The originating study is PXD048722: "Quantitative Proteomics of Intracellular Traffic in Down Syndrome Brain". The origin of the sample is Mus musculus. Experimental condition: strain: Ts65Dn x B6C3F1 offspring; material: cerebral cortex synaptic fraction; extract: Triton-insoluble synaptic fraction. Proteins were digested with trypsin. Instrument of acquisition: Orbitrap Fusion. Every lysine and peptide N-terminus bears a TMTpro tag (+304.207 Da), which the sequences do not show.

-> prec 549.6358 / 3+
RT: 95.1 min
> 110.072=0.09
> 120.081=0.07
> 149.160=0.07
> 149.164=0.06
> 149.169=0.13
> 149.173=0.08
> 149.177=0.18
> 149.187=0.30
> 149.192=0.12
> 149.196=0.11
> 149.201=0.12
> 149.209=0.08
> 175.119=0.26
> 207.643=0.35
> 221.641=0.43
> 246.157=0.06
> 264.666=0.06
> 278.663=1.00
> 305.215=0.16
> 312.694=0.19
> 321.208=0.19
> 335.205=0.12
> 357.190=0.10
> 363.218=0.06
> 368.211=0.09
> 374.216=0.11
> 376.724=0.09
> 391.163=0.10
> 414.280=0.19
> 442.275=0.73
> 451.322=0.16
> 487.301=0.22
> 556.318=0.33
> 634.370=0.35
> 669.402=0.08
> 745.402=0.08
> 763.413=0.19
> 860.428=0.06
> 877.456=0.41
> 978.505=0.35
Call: HNLTNEFLQAR
Match confidence: 0.99
Elemental formula: C66[13C]7H116N20[15N]2O21
Calculated mass: 1645.8861 Da
Error: -0.3 ppm
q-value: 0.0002
Precursor neutral mass: 1645.886 Da
Residues whose order the peaks leave open: none
Peak assignments:
- b2 2+, 278.663
- b1, 442.275
- b1 2+, 221.641
- y7, 877.456
- y8, 978.505
- y5, 634.370
- b2, 556.318
- y1, 175.119
- y4, 487.301
- y6, 763.413
- a1, 414.280
- whole tag, 305.215
- b3 2+, 335.205
- y3, 374.216
- y3-NH3, 357.190
- int NEF, 391.163
- H immonium, 110.072
- b4-H2O 2+, 376.724
- b3, 669.402
- y6-H2O, 745.402
- F immonium, 120.081
- y2, 246.157
- y7-NH3, 860.428